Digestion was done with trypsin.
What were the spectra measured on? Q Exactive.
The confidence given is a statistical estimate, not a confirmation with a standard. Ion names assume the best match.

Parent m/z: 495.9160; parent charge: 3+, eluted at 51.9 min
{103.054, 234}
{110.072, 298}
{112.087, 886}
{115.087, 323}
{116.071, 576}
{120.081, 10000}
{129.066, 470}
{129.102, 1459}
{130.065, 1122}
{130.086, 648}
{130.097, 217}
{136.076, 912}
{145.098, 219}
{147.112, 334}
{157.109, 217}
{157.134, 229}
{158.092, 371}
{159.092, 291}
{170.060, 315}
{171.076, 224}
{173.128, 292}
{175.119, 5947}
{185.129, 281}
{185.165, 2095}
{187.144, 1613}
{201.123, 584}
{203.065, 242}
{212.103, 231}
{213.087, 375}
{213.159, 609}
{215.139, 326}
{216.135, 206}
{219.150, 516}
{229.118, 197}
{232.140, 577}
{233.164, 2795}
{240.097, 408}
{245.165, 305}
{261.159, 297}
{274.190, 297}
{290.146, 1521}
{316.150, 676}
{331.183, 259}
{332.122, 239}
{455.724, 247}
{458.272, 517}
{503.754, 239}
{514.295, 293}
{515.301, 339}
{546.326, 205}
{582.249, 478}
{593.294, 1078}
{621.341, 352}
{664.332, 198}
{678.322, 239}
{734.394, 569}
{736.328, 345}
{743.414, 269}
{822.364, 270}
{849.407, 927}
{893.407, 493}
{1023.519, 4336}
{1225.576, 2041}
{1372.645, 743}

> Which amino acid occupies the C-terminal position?
Arginine (R)

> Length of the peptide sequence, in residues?
Residue count: 12.

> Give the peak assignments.
R-NH3 immonium at 112.087, F immonium at 120.081, Y immonium at 136.076, y1-H2O at 157.109, int IA-CO at 157.134, y1-NH3 at 158.092, y1 at 175.119, int IA at 185.129, int DI-CO at 201.123, int SD at 203.065, int DI at 229.118, a2 at 233.164, b2 at 261.159, y2 at 290.146, int SDI at 316.150, y7^2+ at 455.724, y8-NH3^2+ at 503.754, y4 at 582.249, y11-NH3^2+ at 678.322, y6-NH3 at 822.364, y7-NH3 at 893.407, y8 at 1023.519, y10 at 1225.576, y11 at 1372.645

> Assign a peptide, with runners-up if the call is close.
LFSDIATRYEDR
Match confidence: 0.99
Also possible: -

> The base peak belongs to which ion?
The peak at m/z 120.081 comes from F immonium, that is, the immonium ion of phenylalanine.

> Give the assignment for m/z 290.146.
At m/z 290.146 the ion is y2, which denotes the last 2 residues (DR), charge 1+.

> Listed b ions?
b2.

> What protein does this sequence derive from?
Large ribosomal subunit protein bL17 (rplQ, A0A0B6APS0), residues 83 to 94.